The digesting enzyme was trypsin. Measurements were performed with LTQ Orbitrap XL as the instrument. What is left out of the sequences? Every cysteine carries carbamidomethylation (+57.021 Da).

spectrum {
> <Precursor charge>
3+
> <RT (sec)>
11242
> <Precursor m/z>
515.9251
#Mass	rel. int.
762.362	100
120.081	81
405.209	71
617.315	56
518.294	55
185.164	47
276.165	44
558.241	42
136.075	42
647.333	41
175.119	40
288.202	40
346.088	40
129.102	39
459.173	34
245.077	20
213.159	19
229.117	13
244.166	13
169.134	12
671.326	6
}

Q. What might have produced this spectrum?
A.
1. VIDDDLLDEIETR - 0.99

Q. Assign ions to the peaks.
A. y1+ (175.119); a2+ (185.164); b2+ (213.159); int. ID (229.117); int. DE (245.077); y2+ (276.165); int. DDD (346.088); y3+ (405.209); int. IDDD (459.173); y4+ (518.294); b5+ (558.241); y5+ (647.333); b6+ (671.326); y6+ (762.362)

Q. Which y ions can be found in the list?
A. y1, y2, y3, y4, y5 and y6.

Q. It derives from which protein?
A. Signal recognition particle receptor FtsY (ftsY, Q88CR9), residues 218 to 230.